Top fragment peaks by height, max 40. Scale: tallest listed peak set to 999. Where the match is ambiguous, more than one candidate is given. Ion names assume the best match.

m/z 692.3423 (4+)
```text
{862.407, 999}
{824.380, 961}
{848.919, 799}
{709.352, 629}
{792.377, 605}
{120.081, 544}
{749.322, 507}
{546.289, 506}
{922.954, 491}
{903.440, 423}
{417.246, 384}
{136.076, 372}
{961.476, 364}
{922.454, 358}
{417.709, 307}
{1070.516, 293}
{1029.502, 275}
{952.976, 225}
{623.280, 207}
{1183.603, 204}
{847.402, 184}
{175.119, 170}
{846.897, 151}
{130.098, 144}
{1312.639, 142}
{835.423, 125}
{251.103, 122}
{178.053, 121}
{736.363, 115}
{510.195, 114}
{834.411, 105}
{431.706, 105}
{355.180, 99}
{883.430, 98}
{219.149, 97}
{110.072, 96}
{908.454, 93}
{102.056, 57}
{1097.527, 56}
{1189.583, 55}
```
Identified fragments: [(175.119, "y1 +R"), (417.246, "y3 +LE"), (546.289, "y4 +E"), (709.352, "y5 +Y"), (355.180, "y5++"), (824.380, "y6 +D"), (1070.516, "y8 +FV"), (1183.603, "y9 +I"), (1312.639, "y10 +E"), (846.897, "y13++ +DQH"), (903.440, "y14++ +I"), (952.976, "y15++ +V"), (749.322, "b7"), (862.407, "b8 +L"), (431.706, "b8++"), (961.476, "b9 +V"), (1189.583, "b11 +ID"), (792.377, "b14++ +QHE"), (848.919, "b15++ +I"), (922.454, "b16++ +F"), (1029.502, "b18++ +VD"), (834.411, "a8"), (510.195, "int(DQHE)"), (102.056, "imm E"), (110.072, "imm H"), (120.081, "imm F"), (136.076, "imm Y"), (847.402, "y13++ 13C"), (922.954, "b16++ 13C")]
Best hit: AYRDADGLVIDQHEIFVDYELER (99%)
Modifications: none
Formula: C123H184N32O41
Calculated mass: 2765.3297 Da
Mass error: +3.8 ppm
Matched intensity: 87%
Observed mass: 2765.340 Da

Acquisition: Sample source (organism): Homo sapiens. Experimental condition: strain: U2OS; material: cells; method: Q Exactive HF; fraction: F2. Digestion: trypsin. Fragmentation mode: HCD.